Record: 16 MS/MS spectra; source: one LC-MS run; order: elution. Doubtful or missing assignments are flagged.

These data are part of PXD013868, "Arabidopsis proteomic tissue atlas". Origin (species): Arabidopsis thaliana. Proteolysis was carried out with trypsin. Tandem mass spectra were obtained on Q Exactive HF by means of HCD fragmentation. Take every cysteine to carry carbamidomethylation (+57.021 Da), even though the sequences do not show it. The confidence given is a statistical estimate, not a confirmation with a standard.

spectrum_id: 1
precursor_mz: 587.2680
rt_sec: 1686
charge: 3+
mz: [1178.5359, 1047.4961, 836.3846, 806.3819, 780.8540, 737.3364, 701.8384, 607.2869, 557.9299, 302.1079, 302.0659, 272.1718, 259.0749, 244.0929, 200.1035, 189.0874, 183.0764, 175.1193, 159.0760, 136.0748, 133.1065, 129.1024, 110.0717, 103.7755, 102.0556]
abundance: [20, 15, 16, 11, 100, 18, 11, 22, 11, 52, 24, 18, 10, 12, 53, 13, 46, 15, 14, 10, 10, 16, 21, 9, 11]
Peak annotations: 102.0556 -> immonium E | 110.0717 -> immonium H | 159.0760 -> SA internal | 175.1193 -> y1 | 183.0764 -> b2-NH3 | 200.1035 -> b2 | 737.3364 -> y12^2 | 780.8540 -> y13^2 | 1047.4961 -> y8 | 1178.5359 -> y9
Possible peptides: {"AQSASHMELEN(deam)EKER": "80%"}
Precursor neutral mass: 1758.782 Da

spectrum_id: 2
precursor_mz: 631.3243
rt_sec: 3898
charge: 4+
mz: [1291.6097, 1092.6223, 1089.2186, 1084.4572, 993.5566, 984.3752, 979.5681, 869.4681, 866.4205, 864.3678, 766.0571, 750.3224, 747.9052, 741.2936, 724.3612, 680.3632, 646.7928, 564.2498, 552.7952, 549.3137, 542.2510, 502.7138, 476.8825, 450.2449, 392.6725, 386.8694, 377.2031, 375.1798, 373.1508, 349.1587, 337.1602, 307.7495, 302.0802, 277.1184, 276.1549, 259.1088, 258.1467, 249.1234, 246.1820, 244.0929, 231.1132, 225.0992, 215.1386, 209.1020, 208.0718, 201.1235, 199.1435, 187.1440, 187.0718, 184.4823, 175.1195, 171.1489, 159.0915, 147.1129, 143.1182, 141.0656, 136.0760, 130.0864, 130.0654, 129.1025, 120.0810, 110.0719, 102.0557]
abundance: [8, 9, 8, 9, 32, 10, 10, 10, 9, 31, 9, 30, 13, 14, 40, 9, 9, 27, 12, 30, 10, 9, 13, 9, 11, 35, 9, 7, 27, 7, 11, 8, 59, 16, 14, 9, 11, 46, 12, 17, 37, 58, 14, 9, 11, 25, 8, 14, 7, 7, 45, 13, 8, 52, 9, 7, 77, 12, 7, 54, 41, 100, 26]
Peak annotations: 102.0557 -> immonium E | 110.0719 -> immonium H | 129.1025 -> y1-H2O | 130.0864 -> y1-NH3 | 136.0760 -> immonium Y | 147.1129 -> y1 | 225.0992 -> b2 | 258.1467 -> y2-H2O | 276.1549 -> y2 | 349.1587 -> b6^2 | 377.2031 -> y3 | 392.6725 -> b7^2 | 476.8825 -> b13^3 | 747.9052 -> y13^2 | 766.0571 -> y20^3 | 993.5566 -> y8 | 1092.6223 -> y9
Possible peptides: {"SHAYTHSLEAGHHVYINLLTEK picked at isotope +2": "90%"}
Precursor neutral mass: 2521.268 Da (M+2 peak)

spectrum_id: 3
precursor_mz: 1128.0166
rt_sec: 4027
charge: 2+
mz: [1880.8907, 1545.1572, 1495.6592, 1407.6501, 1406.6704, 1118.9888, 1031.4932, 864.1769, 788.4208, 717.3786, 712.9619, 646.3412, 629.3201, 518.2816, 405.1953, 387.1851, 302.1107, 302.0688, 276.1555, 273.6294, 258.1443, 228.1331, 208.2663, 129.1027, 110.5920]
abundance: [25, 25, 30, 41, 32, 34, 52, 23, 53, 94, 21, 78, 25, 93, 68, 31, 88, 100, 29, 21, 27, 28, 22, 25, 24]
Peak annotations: 129.1027 -> y1-H2O | 258.1443 -> b2 | 276.1555 -> y2 | 387.1851 -> b3 | 405.1953 -> y3 | 518.2816 -> y4 | 629.3201 -> y5-H2O
Possible peptides: {"EKESEGIVSNEDSNSEIEEK picked at isotope +3": "85%"}
Precursor neutral mass: 2254.019 Da (M+3 peak)

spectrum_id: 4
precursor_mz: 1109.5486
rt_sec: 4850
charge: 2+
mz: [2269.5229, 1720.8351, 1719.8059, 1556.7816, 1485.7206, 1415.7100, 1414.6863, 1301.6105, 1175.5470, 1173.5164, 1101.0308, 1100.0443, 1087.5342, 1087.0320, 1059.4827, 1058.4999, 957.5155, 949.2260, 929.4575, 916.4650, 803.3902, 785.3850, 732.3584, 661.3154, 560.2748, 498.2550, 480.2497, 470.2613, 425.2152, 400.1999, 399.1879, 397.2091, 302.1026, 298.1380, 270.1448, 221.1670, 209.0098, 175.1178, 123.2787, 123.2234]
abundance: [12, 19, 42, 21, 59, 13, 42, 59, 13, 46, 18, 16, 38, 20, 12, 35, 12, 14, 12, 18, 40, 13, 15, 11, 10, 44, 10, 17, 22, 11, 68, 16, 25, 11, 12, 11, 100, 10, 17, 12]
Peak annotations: 175.1178 -> y1 | 270.1448 -> b3 | 298.1380 -> PAE internal | 397.2091 -> PAEV internal | 399.1879 -> b4 | 425.2152 -> y3 | 470.2613 -> a5 | 480.2497 -> b5-H2O | 498.2550 -> b5 | 560.2748 -> PAEVY internal | 661.3154 -> b6 | 732.3584 -> b7 | 785.3850 -> b8-H2O | 803.3902 -> b8 | 916.4650 -> b9 | 929.4575 -> y7 | 1058.4999 -> y8 | 1100.0443 -> precursor-H2O^2 | 1173.5164 -> y9 | 1301.6105 -> y10 | 1414.6863 -> y11 | 1485.7206 -> y12 | 1556.7816 -> y13 | 1719.8059 -> y14
Possible peptides: {"TPAEVYAALKDENYNISYR picked at isotope +1": "99%"}
Precursor neutral mass: 2217.083 Da (M+1 peak)

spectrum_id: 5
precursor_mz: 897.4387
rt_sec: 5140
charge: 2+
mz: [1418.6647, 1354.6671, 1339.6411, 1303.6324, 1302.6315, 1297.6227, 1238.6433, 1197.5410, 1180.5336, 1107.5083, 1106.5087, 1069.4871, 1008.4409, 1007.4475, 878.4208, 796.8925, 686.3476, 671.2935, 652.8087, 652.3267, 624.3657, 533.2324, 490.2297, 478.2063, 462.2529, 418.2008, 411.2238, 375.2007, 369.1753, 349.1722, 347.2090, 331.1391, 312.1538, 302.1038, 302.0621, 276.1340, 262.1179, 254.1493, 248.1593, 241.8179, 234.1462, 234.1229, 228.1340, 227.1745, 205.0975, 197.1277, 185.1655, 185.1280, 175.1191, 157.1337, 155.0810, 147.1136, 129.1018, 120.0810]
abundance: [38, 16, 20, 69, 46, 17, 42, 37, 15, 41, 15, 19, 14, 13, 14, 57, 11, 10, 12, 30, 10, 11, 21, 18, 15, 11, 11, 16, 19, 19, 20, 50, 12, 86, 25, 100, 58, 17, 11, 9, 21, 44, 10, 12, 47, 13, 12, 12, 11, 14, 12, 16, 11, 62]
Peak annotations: 120.0810 -> immonium F | 175.1191 -> y1 | 205.0975 -> b2 | 228.1340 -> GAV internal | 276.1340 -> b3 | 312.1538 -> VDP internal | 347.2090 -> a4 | 375.2007 -> b4 | 411.2238 -> VDPV internal | 418.2008 -> y3 | 490.2297 -> b5 | 533.2324 -> y4 | 686.3476 -> b7 | 1007.4475 -> y8 | 1106.5087 -> y9 | 1107.5083 -> y9 iso1 | 1238.6433 -> y11-CH4SO | 1302.6315 -> y11 | 1303.6324 -> y11 iso1
Possible peptides: {"FGAVDPVVEM(ox)VVDNER picked at isotope +2": "99%"}
Precursor neutral mass: 1792.863 Da (M+2 peak)

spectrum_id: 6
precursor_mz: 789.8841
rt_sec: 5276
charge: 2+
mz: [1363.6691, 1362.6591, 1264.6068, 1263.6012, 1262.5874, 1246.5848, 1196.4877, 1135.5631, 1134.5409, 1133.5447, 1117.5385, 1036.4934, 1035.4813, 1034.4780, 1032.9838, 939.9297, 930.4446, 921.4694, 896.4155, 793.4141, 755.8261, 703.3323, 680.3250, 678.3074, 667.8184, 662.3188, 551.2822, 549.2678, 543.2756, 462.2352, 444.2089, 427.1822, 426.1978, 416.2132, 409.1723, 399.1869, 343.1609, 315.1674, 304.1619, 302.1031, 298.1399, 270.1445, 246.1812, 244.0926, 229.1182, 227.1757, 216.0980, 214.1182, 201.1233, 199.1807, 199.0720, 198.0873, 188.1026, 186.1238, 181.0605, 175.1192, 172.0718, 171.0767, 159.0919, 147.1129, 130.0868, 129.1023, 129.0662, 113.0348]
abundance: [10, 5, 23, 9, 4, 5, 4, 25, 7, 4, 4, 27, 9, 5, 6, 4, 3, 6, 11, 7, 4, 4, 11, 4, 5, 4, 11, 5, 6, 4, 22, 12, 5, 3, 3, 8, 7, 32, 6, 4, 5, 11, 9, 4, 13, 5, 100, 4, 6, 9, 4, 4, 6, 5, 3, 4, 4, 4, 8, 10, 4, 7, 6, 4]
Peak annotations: 129.1023 -> y1-H2O | 130.0868 -> y1-NH3 | 147.1129 -> y1 | 159.0919 -> immonium W | 186.1238 -> NV-CO internal | 188.1026 -> a2 | 198.0873 -> b2-H2O | 199.0720 -> b2-NH3 | 201.1233 -> VE-CO internal | 214.1182 -> NV internal | 216.0980 -> b2 | 229.1182 -> VE internal | 244.0926 -> DQ internal | 246.1812 -> y2 | 298.1399 -> b3-NH3 | 315.1674 -> b3 | 343.1609 -> NVE internal | 416.2132 -> a4 | 426.1978 -> b4-H2O | 427.1822 -> b4-NH3 | 444.2089 -> b4 | 543.2756 -> b5 | 551.2822 -> y4 | 662.3188 -> y5-H2O | 680.3250 -> y5 | 793.4141 -> y6 | 921.4694 -> y7 | 1036.4934 -> y8 | 1135.5631 -> y9 | 1246.5848 -> y10-H2O | 1264.6068 -> y10 | 1363.6691 -> y11
Possible peptides: {"TNVEVDQIESW(diox)VK": "90%"}
Mass error: -2.3 ppm; Precursor neutral mass: 1577.754 Da

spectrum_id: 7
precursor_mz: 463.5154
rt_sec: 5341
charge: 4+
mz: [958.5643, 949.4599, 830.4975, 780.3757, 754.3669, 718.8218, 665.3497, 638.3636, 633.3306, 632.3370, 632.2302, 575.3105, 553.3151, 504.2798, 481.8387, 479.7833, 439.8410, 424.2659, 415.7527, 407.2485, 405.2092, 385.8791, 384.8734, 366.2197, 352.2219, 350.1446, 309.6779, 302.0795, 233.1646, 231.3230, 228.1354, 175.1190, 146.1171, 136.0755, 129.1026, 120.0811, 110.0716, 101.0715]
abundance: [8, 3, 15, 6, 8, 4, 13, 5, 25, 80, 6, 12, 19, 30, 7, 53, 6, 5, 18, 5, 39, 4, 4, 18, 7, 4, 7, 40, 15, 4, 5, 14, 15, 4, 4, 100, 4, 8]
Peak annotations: 101.0715 -> immonium Q | 110.0716 -> immonium H | 120.0811 -> immonium F | 175.1190 -> y1 | 228.1354 -> NI internal | 309.6779 -> b5^2 | 366.2197 -> b6^2 | 405.2092 -> y3 | 407.2485 -> b3 | 415.7527 -> b7^2 | 479.7833 -> b8^2 | 504.2798 -> y4 | 553.3151 -> b9^2 | 575.3105 -> y5 | 632.3370 -> y6 | 638.3636 -> b11^2 | 830.4975 -> b7 | 958.5643 -> b8
Possible peptides: {"LRHPNIVQFLGAVTER picked at isotope +1": "99%"}
Precursor neutral mass: 1850.032 Da (M+1 peak)

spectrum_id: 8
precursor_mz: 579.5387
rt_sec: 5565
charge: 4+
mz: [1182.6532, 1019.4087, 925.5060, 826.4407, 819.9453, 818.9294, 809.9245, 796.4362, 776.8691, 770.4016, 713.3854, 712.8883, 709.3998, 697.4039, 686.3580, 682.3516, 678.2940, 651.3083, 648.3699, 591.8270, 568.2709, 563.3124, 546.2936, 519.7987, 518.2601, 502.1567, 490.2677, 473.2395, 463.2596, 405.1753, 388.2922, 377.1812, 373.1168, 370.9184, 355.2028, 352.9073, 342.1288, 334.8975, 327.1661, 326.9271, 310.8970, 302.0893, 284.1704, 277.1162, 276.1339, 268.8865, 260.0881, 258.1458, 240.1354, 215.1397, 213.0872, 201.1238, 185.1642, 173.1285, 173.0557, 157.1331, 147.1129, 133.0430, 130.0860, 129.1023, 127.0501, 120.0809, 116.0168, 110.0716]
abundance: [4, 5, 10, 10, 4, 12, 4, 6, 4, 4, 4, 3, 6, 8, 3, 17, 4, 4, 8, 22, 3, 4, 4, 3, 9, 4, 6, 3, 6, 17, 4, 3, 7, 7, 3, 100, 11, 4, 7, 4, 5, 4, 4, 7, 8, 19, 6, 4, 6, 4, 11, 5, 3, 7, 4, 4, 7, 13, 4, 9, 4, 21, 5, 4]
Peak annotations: 110.0716 -> immonium H | 120.0809 -> immonium F | 129.1023 -> y1-H2O | 130.0860 -> y1-NH3 | 133.0430 -> immonium C(cam) | 147.1129 -> y1 | 240.1354 -> LGS-H2O internal | 258.1458 -> LGS internal | 276.1339 -> b3 | 342.1288 -> PDE internal | 373.1168 -> CPD internal | 377.1812 -> a4 | 388.2922 -> y3 | 405.1753 -> b4 | 463.2596 -> y8^2 | 490.2677 -> a5 | 502.1567 -> CPDE internal | 518.2601 -> b5 | 519.7987 -> y9^2 | 546.2936 -> y15^3 | 563.3124 -> y10^2 | 591.8270 -> y11^2 | 648.3699 -> y12^2 | 678.2940 -> b6 | 697.4039 -> y6 | 712.8883 -> y13^2 | 713.3854 -> y13^2 iso1 | 770.4016 -> y14^2 | 809.9245 -> y15-H2O^2 | 818.9294 -> y15^2 | 826.4407 -> y7 | 925.5060 -> y8 | 1019.4087 -> b9 | 1182.6532 -> y11
Possible peptides: {"AGFEICPDELGSIVEGHDLKK picked at isotope +1": "99%"}
Precursor neutral mass: 2314.126 Da (M+1 peak)

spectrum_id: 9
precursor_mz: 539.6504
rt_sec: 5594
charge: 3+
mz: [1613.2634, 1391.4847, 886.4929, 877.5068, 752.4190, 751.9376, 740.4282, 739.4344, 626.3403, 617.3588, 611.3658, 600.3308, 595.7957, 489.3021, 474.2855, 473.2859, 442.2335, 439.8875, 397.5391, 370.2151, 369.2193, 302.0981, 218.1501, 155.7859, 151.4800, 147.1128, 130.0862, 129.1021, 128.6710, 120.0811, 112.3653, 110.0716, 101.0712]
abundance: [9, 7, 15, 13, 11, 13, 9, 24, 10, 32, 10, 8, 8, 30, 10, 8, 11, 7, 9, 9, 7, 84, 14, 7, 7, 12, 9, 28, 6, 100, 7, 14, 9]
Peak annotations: 101.0712 -> immonium Q | 120.0811 -> immonium F | 129.1021 -> y1-H2O | 130.0862 -> y1-NH3 | 147.1128 -> y1 | 218.1501 -> y2 | 370.2151 -> b6^2 | 489.3021 -> y5 | 600.3308 -> y6-NH3 | 611.3658 -> b5 | 617.3588 -> y6 | 626.3403 -> PRPFQ internal | 877.5068 -> y8 | 886.4929 -> b7
Possible peptides: {"LPRPFQFLQGTIAK picked at isotope +1": "99%"}
Precursor neutral mass: 1615.929 Da (M+1 peak)

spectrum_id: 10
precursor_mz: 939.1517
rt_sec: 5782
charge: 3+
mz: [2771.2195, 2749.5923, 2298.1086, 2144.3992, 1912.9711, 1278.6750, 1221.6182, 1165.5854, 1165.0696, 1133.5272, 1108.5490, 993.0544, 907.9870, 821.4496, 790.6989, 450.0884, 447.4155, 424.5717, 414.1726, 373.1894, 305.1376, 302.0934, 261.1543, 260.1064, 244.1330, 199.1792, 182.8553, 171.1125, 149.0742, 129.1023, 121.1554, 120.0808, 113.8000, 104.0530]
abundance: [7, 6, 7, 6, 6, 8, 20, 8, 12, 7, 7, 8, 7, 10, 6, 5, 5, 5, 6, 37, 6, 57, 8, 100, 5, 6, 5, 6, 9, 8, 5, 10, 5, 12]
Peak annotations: 104.0530 -> immonium M | 129.1023 -> y1-H2O | 171.1125 -> GL internal | 244.1330 -> y2-NH3 | 260.1064 -> b2 | 261.1543 -> y2 | 373.1894 -> b3 | 821.4496 -> y14^2 | 1165.0696 -> y21^2 | 1221.6182 -> y22^2
Possible peptides: {"MQILDDDGLATPGEIIRPNDIYINK picked at isotope +1": "60%"}
Precursor neutral mass: 2814.433 Da (M+1 peak)

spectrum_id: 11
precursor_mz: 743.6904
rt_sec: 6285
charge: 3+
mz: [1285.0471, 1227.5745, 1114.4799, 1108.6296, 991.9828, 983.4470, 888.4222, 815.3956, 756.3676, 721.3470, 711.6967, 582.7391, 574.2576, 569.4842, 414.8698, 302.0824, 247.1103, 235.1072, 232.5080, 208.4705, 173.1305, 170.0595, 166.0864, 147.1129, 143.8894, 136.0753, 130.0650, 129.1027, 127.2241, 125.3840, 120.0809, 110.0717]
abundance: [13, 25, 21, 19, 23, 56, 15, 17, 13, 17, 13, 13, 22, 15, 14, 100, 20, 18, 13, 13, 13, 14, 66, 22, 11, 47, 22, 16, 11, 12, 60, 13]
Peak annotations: 120.0809 -> immonium F | 129.1027 -> y1-H2O | 147.1129 -> y1 | 247.1103 -> b2 | 721.3470 -> y6 | 888.4222 -> b8 | 983.4470 -> y8 | 1114.4799 -> y9 | 1227.5745 -> y10
Possible peptides: {"VM(ox)EDVNALILMFDSEDSRK picked at isotope +1": "85%"}
Precursor neutral mass: 2228.049 Da (M+1 peak)

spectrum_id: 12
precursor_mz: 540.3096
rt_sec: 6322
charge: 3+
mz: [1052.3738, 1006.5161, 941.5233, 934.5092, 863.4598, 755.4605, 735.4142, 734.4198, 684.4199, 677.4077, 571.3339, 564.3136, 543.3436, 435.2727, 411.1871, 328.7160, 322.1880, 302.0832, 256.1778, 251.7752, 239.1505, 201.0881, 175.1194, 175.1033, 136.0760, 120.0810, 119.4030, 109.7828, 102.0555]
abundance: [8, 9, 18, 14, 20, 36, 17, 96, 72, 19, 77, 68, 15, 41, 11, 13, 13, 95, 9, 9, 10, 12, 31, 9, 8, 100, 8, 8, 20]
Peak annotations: 102.0555 -> immonium E | 120.0810 -> b2-NH3^2 | 175.1194 -> y1 | 201.0881 -> AE internal | 239.1505 -> b2-NH3 | 256.1778 -> b2 | 322.1880 -> y2 | 435.2727 -> y3 | 543.3436 -> a5 | 564.3136 -> y4 | 571.3339 -> b5 | 677.4077 -> y5 | 684.4199 -> b6 | 734.4198 -> y6 | 755.4605 -> b7 | 863.4598 -> y7 | 934.5092 -> y8 | 941.5233 -> b9
Possible peptides: {"VRPAFLAEGLELFR picked at isotope +1": "99%"}
Precursor neutral mass: 1617.907 Da (M+1 peak)

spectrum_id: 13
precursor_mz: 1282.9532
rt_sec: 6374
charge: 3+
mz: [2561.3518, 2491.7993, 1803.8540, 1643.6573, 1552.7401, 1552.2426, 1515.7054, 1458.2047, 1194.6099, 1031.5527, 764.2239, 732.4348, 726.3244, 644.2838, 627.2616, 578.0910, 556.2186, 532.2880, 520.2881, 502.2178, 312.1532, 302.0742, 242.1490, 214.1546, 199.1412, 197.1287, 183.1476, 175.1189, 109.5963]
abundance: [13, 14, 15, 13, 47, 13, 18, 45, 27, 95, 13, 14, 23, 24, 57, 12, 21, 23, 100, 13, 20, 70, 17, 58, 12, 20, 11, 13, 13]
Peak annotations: 175.1189 -> y1 | 197.1287 -> VP internal | 214.1546 -> a2 | 242.1490 -> b2 | 312.1532 -> b3-NH3 | 520.2881 -> y4 | 556.2186 -> b5-NH3 | 627.2616 -> b6-NH3 | 644.2838 -> b6 | 726.3244 -> b7-NH3 | 732.4348 -> y6 | 1031.5527 -> y9 | 1194.6099 -> y10 | 1458.2047 -> y27^2 | 1552.2426 -> y29^2 | 1552.7401 -> y29^2 iso1
Possible peptides: {"QISEDAVSTPCGLSFGSHGLTGSSYIYPSDLVPFTR picked at isotope +1": "90%"}
Precursor neutral mass: 3845.838 Da (M+1 peak)

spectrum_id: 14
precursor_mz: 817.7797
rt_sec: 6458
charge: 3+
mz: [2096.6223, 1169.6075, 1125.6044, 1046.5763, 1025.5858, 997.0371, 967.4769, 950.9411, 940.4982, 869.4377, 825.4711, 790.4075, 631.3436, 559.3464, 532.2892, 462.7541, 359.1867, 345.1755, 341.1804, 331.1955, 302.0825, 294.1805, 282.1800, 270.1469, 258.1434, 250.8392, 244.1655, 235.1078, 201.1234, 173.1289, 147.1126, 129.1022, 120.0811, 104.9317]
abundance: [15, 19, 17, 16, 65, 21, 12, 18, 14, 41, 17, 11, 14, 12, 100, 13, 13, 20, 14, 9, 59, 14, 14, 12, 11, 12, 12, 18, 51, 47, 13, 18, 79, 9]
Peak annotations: 120.0811 -> immonium F | 129.1022 -> y1-H2O | 147.1126 -> y1 | 173.1289 -> a2 | 201.1234 -> b2 | 258.1434 -> SAV internal | 270.1469 -> b3-H2O | 294.1805 -> y2 | 331.1955 -> a4 | 341.1804 -> b4-H2O | 345.1755 -> SSAV internal | 359.1867 -> b4 | 825.4711 -> y14^2 | 940.4982 -> y16^2 | 997.0371 -> y17^2 | 1046.5763 -> y18^2 | 1125.6044 -> y20^2
Possible peptides: {"ISSAVIDDGLINKEEFQLALFK picked at isotope +1": "90%"}
Precursor neutral mass: 2450.317 Da (M+1 peak)

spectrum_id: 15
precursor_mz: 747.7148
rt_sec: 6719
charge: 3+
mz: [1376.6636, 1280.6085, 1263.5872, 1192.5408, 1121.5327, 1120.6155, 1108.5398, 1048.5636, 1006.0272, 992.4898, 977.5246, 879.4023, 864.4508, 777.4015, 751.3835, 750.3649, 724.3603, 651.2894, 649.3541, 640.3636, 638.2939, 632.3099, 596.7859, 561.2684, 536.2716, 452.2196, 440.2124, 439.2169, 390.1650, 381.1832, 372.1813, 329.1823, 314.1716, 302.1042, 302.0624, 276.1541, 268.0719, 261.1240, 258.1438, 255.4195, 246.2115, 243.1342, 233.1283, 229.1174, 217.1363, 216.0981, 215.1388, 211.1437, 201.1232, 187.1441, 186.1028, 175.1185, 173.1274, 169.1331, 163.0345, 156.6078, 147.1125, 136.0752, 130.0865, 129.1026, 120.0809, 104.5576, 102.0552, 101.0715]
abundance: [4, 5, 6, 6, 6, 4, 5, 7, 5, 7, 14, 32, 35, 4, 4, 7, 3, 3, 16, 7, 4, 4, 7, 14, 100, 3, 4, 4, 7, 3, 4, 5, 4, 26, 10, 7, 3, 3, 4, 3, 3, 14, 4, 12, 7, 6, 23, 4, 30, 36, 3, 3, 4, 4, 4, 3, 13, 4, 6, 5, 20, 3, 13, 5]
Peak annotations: 101.0715 -> immonium Q | 102.0552 -> immonium E | 120.0809 -> immonium F | 129.1026 -> y1-H2O | 130.0865 -> y1-NH3 | 136.0752 -> immonium Y | 147.1125 -> y1 | 173.1274 -> TV-CO internal | 201.1232 -> TV internal | 211.1437 -> IP internal | 215.1388 -> EI-CO internal | 216.0981 -> SQ internal | 229.1174 -> VE internal | 233.1283 -> PY-CO internal | 243.1342 -> EI internal | 258.1438 -> y2-H2O | 261.1240 -> PY internal | 276.1541 -> y2 | 314.1716 -> IEA internal | 329.1823 -> LSQ internal | 390.1650 -> PYE internal | 439.2169 -> y3 | 440.2124 -> b7^2 | 536.2716 -> y4 | 561.2684 -> b9^2 | 596.7859 -> b10^2 | 632.3099 -> b11^2 | 649.3541 -> y5 | 651.2894 -> b5 | 750.3649 -> b6 | 777.4015 -> y6 | 864.4508 -> y7 | 879.4023 -> b7 | 977.5246 -> y8 | 992.4898 -> b8 | 1048.5636 -> y9 | 1121.5327 -> b9 | 1263.5872 -> b11 | 1376.6636 -> b12
Possible peptides: {"FRDMTVEIEAALSQIPYEK picked at isotope +1": "99%"}
Precursor neutral mass: 2240.123 Da (M+1 peak)

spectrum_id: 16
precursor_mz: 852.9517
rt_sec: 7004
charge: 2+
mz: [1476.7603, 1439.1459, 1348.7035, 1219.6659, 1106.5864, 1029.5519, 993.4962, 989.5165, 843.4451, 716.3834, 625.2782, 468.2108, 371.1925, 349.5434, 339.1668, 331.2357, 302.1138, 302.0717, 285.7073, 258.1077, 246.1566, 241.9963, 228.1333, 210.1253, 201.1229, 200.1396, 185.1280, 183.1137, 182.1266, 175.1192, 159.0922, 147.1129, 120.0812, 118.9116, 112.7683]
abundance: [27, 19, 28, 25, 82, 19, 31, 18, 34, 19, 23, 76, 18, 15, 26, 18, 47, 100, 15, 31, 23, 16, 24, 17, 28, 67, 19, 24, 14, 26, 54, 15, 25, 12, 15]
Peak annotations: 175.1192 -> y1 | 185.1280 -> IA internal | 200.1396 -> a2 | 210.1253 -> b2-H2O | 228.1333 -> b2 | 246.1566 -> y2 | 258.1077 -> QE internal | 339.1668 -> b3-NH3 | 371.1925 -> QEL internal | 468.2108 -> b4-NH3 | 716.3834 -> y6 | 843.4451 -> precursor-H2O^2 | 993.4962 -> y8 | 1106.5864 -> y9 | 1219.6659 -> y10 | 1348.7035 -> y11 | 1476.7603 -> y12
Possible peptides: {"QVQELLNYVEEIAR picked at isotope +1": "99%"}
Precursor neutral mass: 1703.889 Da (M+1 peak)